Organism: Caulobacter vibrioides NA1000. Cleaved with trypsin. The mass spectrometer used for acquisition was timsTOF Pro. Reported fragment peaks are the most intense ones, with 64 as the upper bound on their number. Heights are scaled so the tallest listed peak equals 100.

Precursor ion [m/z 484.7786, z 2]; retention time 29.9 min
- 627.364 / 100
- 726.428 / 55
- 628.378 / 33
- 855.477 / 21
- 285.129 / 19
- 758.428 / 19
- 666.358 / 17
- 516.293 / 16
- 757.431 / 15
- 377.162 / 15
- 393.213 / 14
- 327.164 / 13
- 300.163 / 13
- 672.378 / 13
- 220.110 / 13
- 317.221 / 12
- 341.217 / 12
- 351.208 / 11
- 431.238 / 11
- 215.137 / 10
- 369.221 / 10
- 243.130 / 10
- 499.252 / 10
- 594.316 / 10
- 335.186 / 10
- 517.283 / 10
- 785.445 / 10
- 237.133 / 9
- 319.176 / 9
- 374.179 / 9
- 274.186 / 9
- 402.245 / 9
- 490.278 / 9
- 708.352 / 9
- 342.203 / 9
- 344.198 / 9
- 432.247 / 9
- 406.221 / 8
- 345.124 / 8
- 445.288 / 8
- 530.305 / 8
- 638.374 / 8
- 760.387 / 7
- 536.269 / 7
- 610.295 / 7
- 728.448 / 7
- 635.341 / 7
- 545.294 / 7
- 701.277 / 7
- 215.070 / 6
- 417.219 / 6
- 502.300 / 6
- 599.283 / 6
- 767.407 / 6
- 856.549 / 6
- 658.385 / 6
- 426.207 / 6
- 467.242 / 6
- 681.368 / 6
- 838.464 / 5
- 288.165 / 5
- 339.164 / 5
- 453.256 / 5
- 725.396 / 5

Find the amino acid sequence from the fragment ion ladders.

The 2+ precursor at m/z 484.7786 corresponds to a neutral mass of 967.543 Da.

The y series is read from the C-terminus and starts from water plus a proton (19.018):
y 431.238: +412.220 = an unread stretch
y 530.305: +99.067 = V
y 627.364: +97.059 = P
y 726.428: +99.064 = V
y 855.477: +129.049 = E
Final y -> MH+: 113.07 = L/I

b ladder (N-terminus first), start = proton (1.007):
b2 243.130: +242.123 = maybe E + L/I, or K + N; order not shown
b3 342.203: +99.073 = V

Together the steps give LEVPV<gap 412.220>, with each open stretch written as its mass. I and L are not distinguished.

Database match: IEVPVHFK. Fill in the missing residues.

412.220: HFK, 412.222 by calculation
Its calculated mass is 967.549 Da, and the precursor gives 967.543.

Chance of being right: 0.98
Assignments:
ion	m/z
a2	215.137
b2	243.130
b3	342.203
y3	431.238
y4	530.305
y5	627.364
y6	726.428
y7	855.477